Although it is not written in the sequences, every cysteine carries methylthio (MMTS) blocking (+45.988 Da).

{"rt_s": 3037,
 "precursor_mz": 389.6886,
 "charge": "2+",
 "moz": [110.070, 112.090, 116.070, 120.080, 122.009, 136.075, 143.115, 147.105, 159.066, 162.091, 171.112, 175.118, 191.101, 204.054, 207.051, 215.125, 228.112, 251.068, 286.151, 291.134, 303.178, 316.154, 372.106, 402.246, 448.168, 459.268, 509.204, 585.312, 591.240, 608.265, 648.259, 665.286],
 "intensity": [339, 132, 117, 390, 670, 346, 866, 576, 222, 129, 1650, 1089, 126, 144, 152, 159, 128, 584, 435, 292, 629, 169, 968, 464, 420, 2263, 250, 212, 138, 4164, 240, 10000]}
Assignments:
ion	m/z
y6	665.286
y5	608.265
y4	459.268
b2	171.112
y1	175.118
a2	143.115
y2	303.178
y3	402.246
y2-NH3	286.151
y6-NH3	648.259
y5-NH3	591.240
Peptide candidates:
- LGCGVQR 99%
Modifications: only the fixed ones
Calculated mass: 777.3626 Da
Precursor mass error: +0.1 ppm
Intensity explained: 77%
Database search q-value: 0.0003
Order not shown by the fragments: none

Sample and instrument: The sample is from Heligmosomoides polygyrus bakeri. Sample details: material: excretory-secretory products; time: L4 stage (6 days post infection). The enzyme used for digestion was trypsin. Note that the instrument was LTQ Orbitrap Elite.